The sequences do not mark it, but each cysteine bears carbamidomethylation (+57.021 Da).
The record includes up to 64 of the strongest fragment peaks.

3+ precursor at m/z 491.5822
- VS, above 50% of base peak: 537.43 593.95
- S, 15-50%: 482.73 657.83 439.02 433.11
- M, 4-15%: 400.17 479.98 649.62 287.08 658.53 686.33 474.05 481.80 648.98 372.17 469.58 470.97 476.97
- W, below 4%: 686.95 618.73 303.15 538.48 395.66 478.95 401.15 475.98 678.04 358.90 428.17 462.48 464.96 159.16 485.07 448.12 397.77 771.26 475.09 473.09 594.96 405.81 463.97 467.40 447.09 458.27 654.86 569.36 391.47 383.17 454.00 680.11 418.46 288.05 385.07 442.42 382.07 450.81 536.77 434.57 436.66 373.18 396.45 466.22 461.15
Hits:
* TGQIPADASDVDKR, probability 99%
PTMs: none | Precursor mass error: -1.3 ppm | Backbone bonds with an ion: 6 of 13 | Source protein: Pre-pro-metalloprotease PrtV (prtV, Q9KMU6) | Taxon: Vibrio cholerae | Neutral mass: 1471.725 Da | Order not fixed by the main ion series: P5-D7, A8-D12, K13-R14
Labelled peaks: [(303.15, "y2"), (395.66, "y7^2"), (537.43, "y10^2"), (593.95, "y11^2"), (657.83, "y12^2"), (439.02, "y12^3"), (686.33, "y13^2"), (159.16, "b2"), (287.08, "b3"), (400.17, "b4"), (433.11, "y12-H2O^3"), (649.62, "b13^2 or y12-NH3^2")]

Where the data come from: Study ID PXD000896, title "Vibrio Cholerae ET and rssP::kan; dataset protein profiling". Sampled organism(s): Vibrio cholerae. Sample conditions: strain: N16961 (El Tor O1); material: culture supernatant; genotype: wild type; medium: LB broth; fraction: gel segment 10. Peptides were generated by digestion with trypsin. Analysis was carried out on LTQ Orbitrap Velos. MS2 resolution: low (0.5 m/z tolerance).